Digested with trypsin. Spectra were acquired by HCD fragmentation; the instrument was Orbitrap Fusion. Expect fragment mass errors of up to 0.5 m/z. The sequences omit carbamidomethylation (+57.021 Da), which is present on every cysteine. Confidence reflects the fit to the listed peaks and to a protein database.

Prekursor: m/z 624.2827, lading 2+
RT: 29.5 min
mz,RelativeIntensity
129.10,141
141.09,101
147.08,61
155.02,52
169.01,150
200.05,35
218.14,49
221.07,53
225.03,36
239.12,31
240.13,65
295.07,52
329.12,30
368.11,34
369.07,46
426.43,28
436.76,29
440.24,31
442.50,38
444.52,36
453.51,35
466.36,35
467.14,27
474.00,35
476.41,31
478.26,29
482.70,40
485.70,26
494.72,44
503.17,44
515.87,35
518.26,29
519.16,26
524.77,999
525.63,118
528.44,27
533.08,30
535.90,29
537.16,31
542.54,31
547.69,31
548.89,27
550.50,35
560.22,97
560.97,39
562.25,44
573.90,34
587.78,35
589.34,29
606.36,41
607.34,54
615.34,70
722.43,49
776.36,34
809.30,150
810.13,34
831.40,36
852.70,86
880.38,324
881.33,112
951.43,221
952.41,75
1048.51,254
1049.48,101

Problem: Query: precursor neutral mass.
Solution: The m/z less the proton mass (1.00728), all multiplied by 2, is 1246.551 Da.

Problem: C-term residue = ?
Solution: That is lysine (K).

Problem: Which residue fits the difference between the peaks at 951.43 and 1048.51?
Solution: Gap 97.08: proline (P), residue mass 97.05.

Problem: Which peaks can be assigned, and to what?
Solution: 129.10 b2 | 147.08 y1 | 200.05 b3 | 218.14 y2 | 329.12 y3-H2O | 368.11 b5 | 524.77 y10^2 | 560.22 y11^2 | 589.34 y5-H2O | 607.34 y5 | 615.34 prec-H2O^2 | 722.43 y6 | 809.30 y7 | 810.13 y7 iso1 | 880.38 y8 | 881.33 y8 iso1 | 951.43 y9 | 952.41 y9 iso1 | 1048.51 y10 | 1049.48 y10 iso1

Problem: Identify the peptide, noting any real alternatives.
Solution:
#1 GAAPAASDMEEAK (0.99)

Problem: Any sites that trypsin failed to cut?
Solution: The peptide contains none.